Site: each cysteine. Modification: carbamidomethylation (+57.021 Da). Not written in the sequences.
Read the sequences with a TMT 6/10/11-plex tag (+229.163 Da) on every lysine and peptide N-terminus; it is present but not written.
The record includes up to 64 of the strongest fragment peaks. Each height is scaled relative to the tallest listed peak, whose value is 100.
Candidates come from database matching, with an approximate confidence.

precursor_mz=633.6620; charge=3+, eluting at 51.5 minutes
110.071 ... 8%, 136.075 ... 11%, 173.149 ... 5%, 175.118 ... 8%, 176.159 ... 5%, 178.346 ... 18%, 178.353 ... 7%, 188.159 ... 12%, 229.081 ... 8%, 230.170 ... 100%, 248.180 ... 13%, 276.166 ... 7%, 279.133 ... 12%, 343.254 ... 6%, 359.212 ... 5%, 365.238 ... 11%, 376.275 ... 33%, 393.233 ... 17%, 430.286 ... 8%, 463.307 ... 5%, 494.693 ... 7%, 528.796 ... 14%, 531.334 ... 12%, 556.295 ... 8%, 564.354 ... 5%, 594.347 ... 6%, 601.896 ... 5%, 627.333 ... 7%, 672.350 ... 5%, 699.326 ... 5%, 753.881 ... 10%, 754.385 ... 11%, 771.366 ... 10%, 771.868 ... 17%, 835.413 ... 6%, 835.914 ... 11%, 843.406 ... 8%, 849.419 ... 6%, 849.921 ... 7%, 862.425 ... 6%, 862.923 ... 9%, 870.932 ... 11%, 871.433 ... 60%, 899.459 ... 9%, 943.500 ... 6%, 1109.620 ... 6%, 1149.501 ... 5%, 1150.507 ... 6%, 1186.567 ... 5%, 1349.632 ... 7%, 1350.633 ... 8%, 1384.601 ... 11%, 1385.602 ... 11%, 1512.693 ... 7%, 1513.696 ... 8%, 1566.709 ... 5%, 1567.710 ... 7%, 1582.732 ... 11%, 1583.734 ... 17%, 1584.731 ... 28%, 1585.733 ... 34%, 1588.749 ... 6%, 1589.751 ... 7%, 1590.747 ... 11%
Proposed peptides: unknown
Observed mass: 1897.964 Da

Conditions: Organisms in this study: Homo sapiens and Mus musculus. The sample: material: patient-derived xenograft tumor; clinical group: ER-positive breast cancer; fraction: 04. The sample was digested using trypsin. Instrument and fragmentation method: LTQ Orbitrap, HCD.